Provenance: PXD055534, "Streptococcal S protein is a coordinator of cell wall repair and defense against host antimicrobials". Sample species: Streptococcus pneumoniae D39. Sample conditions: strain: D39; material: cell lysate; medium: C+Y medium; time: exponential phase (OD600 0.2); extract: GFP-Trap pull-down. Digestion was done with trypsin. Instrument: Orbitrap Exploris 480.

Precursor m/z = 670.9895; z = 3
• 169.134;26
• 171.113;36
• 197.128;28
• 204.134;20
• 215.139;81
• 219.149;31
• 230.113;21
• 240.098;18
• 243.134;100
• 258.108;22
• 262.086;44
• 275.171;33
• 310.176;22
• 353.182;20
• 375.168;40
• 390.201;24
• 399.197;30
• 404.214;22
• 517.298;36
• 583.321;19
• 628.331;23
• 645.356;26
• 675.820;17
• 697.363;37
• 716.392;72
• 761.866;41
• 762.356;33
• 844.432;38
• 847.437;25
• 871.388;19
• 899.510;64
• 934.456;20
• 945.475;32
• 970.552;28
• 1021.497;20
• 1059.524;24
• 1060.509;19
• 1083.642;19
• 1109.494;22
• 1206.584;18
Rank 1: VATQEEFFNTFNALHDK
Reliability: high
Alternative assignments: n/a
Precursor mass error: -0.8 ppm; Intensity explained: 18%; Bond coverage: 8 of 16
Fragment matches: 399.197: y3, 583.321: y5, 697.363: y6, 844.432: y7, 945.475: y8, 1059.524: y9, 1206.584: y10, 171.113: b2
Probable second peptide in the scan: M(+15.99)NLYDVIKKPVITESSMAQLEAGK/4 at m/z 671.10, with 204.134: y2, 262.086: b2, 275.171: y3, 375.168: b3, 404.214: y4, 517.298: y5, 645.356: y6, 716.392: y7, 847.437: y8, 1021.497: y10